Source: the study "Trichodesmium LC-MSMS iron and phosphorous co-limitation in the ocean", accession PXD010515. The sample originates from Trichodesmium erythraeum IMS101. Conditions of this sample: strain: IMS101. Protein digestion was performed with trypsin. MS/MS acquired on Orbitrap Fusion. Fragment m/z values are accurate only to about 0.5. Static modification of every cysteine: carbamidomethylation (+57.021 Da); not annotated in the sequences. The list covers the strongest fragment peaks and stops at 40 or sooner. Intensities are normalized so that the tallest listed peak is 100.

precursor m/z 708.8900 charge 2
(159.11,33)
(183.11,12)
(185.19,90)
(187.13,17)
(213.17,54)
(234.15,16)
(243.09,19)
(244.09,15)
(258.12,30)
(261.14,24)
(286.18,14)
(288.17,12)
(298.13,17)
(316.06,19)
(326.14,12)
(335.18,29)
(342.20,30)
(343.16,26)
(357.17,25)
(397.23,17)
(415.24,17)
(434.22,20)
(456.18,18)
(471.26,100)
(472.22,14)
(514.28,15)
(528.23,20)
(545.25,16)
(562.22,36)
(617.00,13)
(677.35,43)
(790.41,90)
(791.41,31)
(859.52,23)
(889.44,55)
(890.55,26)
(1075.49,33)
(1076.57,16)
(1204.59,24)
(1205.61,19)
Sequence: VIEWVIDQVTSK
Assignment confidence: firm
Calculated mass: 1415.7660 Da
Precursor mass error: -0.4 ppm
Share of listed intensity explained: 60%
Backbone bonds with an ion: 9 of 11
Protein match: Glutathione synthetase (gshB, Q10X16)
Protein positions: 312-323
Taxon: Trichodesmium erythraeum
Observed mass: 1415.765 Da
Order not shown by the fragments: V1-I2, S11-K12
Fragment ions: immonium W = 159.11; a2 = 185.19; b2 = 213.17; y2 = 234.15; y3 = 335.18; b3 = 342.20; y4 = 434.22; b4 = 528.23; y5-NH3 = 545.25; y5 = 562.22; y6 = 677.35; y7 = 790.41; y7+i = 791.41; y8 = 889.44; y8+i = 890.55; y9 = 1075.49; y9+i = 1076.57; y10 = 1204.59; y10+i = 1205.61